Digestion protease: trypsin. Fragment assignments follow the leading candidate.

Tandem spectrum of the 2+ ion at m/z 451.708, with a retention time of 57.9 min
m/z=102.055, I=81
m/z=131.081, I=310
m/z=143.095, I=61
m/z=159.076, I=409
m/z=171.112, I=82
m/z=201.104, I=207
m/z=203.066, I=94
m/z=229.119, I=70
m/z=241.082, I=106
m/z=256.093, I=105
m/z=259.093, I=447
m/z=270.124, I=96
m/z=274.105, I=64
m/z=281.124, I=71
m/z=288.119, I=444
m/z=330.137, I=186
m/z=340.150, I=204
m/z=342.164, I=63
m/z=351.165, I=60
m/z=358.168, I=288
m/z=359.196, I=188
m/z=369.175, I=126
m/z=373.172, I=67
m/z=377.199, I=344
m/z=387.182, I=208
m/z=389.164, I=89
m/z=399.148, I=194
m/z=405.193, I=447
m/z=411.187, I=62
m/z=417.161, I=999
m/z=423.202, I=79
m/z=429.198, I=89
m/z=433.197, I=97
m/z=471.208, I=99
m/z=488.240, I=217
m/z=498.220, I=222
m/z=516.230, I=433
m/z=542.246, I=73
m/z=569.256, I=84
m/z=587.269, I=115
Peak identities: 387.18 y4; 171.11 b2; 429.20 b4; 516.23 b5; 587.27 b6; 369.18 y4-H2O; 411.19 b4-H2O; 498.22 b5-H2O; 569.26 b6-H2O; 102.06 imm. E
First choice: AVEESAEPA
Probability: 98%
Formula: C37H59N9O17
Intensity explained: 20%
Backbone bonds with an ion: 4 of 8
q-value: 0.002
Residues whose order the peaks leave open: A1-V2, E7-A9